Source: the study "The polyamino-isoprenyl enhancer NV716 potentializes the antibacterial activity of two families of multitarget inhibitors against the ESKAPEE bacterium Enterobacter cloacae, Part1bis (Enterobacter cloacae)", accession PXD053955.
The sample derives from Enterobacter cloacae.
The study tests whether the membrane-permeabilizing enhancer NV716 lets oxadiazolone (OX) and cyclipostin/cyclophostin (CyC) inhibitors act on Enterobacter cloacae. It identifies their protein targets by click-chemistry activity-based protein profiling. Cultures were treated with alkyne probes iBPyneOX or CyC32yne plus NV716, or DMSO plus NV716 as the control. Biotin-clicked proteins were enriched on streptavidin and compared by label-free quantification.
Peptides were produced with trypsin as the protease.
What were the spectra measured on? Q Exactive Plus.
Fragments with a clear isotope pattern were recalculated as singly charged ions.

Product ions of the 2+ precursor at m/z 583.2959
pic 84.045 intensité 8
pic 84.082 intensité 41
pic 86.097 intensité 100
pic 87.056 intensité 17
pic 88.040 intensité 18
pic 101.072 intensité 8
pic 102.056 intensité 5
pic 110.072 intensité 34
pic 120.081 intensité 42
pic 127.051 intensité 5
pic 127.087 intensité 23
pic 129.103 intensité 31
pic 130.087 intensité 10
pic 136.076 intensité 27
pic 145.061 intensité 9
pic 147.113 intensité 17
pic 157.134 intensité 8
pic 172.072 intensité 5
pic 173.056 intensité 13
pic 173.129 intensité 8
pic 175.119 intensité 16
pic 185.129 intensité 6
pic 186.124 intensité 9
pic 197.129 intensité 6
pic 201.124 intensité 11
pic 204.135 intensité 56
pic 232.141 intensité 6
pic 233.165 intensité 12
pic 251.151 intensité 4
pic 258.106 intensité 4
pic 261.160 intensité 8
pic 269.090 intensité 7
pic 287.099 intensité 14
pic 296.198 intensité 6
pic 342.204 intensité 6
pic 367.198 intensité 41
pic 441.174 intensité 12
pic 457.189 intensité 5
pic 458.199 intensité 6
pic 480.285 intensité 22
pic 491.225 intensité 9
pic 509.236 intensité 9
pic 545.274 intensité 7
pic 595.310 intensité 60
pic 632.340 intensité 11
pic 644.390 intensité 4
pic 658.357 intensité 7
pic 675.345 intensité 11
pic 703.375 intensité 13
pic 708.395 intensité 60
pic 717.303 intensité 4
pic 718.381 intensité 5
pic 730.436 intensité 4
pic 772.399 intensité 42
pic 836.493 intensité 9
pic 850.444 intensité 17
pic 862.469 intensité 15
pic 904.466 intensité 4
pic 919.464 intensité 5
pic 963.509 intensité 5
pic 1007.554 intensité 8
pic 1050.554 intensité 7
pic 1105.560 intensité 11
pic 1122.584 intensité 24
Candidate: DGNK(+43.01)LDLYGK (0.90)
Error: -0.2 ppm
Fragment annotation: 84.082 (immonium K-NH3) | 86.097 (immonium L/I) | 87.056 (immonium N) | 88.040 (a1) | 129.103 (y1-H2O) | 130.087 (y1-NH3) | 136.076 (immonium Y) | 145.061 (a2) | 147.113 (y1) | 172.072 (internal GN) | 173.056 (b2) | 186.124 (y2-H2O) | 204.135 (y2) | 269.090 (b3-H2O) | 287.099 (b3) | 342.204 (internal LDL) | 367.198 (y3) | 441.174 (b4-NH3) | 458.199 (b4) | 480.285 (y4) | 595.310 (y5) | 708.395 (y6) | 862.469 (y7-NH3) | 1050.554 (y9)